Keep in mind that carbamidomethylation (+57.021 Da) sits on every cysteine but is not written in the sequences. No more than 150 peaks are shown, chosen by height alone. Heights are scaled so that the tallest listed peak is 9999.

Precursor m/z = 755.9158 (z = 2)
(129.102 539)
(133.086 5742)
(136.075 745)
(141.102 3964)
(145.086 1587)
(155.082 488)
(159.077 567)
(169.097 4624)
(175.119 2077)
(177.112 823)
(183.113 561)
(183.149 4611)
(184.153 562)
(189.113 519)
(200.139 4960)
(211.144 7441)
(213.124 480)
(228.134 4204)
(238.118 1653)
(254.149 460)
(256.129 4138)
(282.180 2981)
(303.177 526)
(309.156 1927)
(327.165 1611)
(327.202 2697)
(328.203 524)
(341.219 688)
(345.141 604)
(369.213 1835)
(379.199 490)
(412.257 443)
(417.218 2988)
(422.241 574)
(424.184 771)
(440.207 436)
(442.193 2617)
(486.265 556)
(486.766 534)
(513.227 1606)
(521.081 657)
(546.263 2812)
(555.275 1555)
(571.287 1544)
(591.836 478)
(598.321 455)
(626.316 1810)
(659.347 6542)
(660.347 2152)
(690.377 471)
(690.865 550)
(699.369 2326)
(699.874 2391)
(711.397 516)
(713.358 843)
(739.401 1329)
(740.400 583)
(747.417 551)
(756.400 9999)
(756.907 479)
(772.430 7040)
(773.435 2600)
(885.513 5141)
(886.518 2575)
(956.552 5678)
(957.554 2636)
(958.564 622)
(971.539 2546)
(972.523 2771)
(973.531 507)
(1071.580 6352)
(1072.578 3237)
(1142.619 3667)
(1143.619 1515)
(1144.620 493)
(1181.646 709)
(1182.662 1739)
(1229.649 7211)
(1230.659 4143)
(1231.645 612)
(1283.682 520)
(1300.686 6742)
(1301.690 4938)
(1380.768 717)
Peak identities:
int(PA-CO) 141.102
int(AS) 159.077
int(PA) 169.097
y1 175.119
a2 183.149
a2 M+1 184.153
b2 211.144
int(PAS-H2O) 238.118
int(PAS) 256.129
b3 282.180
y2 303.177
int(PASA) 327.165
a4 341.219
int(ASAD) 345.141
b4 369.213
y3 417.218
b5-H2O 422.241
int(PASAD) 442.193
int(PASADA) 513.227
y4 546.263
b6 555.275
a7 598.321
b7 626.316
y5 659.347
y5 M+1 660.347
y13-NH3 2+ 690.865
y13 2+ 699.369
y13 2+ M+1 699.874
b8 739.401
b8 M+1 740.400
y6 772.430
y6 M+1 773.435
y7 885.513
y7 M+1 886.518
y8 956.552
y8 M+1 957.554
y8 M+2 958.564
y9 1071.580
y9 M+1 1072.578
y10 1142.619
y10 M+1 1143.619
y10 M+2 1144.620
y11 1229.649
y11 M+1 1230.659
y12 1300.686
y12 M+1 1301.690
Peptide matches:
  LPASADALILENQR: high, 99%
Formula: C65H111N19O22
Monoisotopic mass: 1509.8151 Da
Precursor mass error: +1.3 ppm
Intensity explained: 71%
Bond coverage: 13 of 13
Protein match: MA superfamily peptidase (CCNA_01122, A0A0H3C6I6)
Location: 290-303
Neutral mass: 1509.817 Da
Residues the ladder does not order: none

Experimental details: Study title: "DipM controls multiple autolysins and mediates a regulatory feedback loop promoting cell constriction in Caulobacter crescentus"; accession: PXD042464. The analysed material came from Caulobacter vibrioides. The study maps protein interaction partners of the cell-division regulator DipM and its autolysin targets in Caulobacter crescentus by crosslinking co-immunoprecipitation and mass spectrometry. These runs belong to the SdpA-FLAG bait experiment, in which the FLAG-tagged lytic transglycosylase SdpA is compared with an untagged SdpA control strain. Recorded for this sample: strain: NA1000 derivative; material: cells; extract: anti-FLAG co-immunoprecipitation after formaldehyde crosslinking. Peptides were generated by digestion with trypsin. Measured on Q Exactive Plus (HCD).